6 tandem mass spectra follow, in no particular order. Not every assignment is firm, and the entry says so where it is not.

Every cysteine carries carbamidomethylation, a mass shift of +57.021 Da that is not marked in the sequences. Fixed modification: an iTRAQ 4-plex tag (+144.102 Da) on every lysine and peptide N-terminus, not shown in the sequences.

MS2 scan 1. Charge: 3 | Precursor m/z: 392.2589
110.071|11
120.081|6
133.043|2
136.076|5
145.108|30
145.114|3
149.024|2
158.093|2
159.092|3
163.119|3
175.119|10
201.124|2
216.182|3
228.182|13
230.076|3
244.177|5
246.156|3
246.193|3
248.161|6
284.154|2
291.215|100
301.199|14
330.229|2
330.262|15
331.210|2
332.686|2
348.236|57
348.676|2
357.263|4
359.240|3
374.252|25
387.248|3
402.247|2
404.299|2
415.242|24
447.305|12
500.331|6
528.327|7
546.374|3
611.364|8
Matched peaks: no ion series assigned
Putative IDs: no peptide assigned

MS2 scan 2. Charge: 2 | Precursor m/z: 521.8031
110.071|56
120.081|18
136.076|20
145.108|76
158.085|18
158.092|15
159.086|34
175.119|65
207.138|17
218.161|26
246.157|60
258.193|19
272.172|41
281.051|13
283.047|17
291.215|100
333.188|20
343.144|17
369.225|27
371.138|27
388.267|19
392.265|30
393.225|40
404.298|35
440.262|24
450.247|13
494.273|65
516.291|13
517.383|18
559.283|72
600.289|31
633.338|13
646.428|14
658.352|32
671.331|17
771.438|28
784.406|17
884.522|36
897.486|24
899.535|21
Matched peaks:
whole tag	145.11
y1-NH3	158.09
y1	175.12
y2	272.17
b4	559.28
b5	658.35
b6	771.44
Putative IDs:
1. GLEDVLPR - favoured

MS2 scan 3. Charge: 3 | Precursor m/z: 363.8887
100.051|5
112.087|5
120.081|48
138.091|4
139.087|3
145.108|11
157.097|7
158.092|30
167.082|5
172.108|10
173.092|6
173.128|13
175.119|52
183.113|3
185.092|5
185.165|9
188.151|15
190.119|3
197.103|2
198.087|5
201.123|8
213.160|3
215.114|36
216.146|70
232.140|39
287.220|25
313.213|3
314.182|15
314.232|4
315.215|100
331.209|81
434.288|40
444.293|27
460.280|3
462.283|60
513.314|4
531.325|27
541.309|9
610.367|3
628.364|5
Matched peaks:
imm. R-NH3	112.09
whole tag	145.11
y1-NH3	158.09
y1	175.12
b1	232.14
b2	331.21
b4-H2O	513.31
b4	531.33
Putative IDs:
1. SVVTRDIR - uncertain

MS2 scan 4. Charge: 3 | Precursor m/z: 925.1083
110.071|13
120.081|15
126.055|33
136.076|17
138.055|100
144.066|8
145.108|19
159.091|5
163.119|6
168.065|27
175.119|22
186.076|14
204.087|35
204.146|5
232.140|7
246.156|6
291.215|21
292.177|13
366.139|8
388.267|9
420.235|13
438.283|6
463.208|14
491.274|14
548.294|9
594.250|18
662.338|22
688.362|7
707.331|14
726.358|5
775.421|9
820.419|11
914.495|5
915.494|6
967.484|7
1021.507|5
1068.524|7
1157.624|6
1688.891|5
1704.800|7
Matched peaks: no ion series assigned
Putative IDs: no reliable match

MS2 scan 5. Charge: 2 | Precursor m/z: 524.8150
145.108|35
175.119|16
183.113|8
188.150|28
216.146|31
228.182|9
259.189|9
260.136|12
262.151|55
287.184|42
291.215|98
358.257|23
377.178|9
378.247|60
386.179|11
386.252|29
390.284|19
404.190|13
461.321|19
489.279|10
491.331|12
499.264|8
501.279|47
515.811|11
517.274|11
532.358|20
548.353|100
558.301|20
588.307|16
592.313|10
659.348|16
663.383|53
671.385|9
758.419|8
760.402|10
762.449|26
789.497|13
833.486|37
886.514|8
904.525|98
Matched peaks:
whole tag	145.11
a1	188.15
b1	216.15
a2	259.19
b2	287.18
y1	291.22
a3	358.26
y2	378.25
b3	386.25
y3	491.33
b4	501.28
parent-H2O(2+)	515.81
y4	548.35
b5	558.30
y5	663.38
b6	671.39
b7	758.42
y6	762.45
y7	833.49
Putative IDs:
1. AAVDGLSK - probable
Calculated mass: 1047.6168 Da

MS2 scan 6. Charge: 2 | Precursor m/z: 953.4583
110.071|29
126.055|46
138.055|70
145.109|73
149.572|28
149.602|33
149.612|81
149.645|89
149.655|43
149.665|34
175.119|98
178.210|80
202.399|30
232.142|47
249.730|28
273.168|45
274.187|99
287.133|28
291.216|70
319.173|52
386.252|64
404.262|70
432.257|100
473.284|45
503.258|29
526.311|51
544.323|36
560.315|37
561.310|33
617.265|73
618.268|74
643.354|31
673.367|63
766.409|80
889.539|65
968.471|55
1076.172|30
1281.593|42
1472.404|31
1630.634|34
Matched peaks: no ion series assigned
Putative IDs: no reliable match

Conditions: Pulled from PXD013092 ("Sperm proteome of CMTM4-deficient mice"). The sample originates from Mus musculus. Sample conditions: material: sperm; itraq mix: Cmtm4 knockout and wild type. The digestion used trypsin. Source instrument: Q Exactive.